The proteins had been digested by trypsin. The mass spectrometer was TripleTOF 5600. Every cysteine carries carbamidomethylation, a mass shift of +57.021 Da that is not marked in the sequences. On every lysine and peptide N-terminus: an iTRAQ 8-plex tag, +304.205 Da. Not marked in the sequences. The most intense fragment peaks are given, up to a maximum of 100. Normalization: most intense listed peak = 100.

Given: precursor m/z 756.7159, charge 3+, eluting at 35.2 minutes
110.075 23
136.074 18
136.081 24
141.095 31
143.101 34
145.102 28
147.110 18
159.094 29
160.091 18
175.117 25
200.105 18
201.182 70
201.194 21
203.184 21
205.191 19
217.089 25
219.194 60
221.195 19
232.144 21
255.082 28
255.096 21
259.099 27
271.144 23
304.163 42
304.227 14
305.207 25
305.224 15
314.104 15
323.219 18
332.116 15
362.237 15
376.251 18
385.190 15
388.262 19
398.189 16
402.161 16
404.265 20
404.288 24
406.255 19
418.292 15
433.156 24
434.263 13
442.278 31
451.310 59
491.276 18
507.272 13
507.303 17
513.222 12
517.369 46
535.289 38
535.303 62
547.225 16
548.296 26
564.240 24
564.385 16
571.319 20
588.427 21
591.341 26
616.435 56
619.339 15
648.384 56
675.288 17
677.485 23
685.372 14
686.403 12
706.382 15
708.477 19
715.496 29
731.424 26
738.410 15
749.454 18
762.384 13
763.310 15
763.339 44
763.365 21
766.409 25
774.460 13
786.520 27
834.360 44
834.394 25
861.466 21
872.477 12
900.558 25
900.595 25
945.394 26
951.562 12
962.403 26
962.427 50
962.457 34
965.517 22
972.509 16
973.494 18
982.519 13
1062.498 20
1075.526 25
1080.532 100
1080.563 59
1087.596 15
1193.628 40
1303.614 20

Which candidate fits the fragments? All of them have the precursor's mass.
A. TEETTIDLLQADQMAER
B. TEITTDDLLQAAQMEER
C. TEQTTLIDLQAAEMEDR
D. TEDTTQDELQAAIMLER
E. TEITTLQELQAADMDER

Select B (TEITTDDLLQAAQMEER).

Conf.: almost certain, 99%
Assigned peaks: 175.117 is y1; 304.163 is y2; 564.240 is y4; 763.339 is y6; 834.394 is y7; 962.427 is y8; 1075.526 is y9; 1303.614 is y11; 406.255 is b1; 535.303 is b2; 648.384 is b3; 965.517 is b6; 1080.532 is b7; 1193.628 is b8; 547.225 is y4-NH3; 675.288 is y5-NH3; 945.394 is y8-NH3; 731.424 is b4-H2O; 507.303 is a2; 433.156 is TTDD internal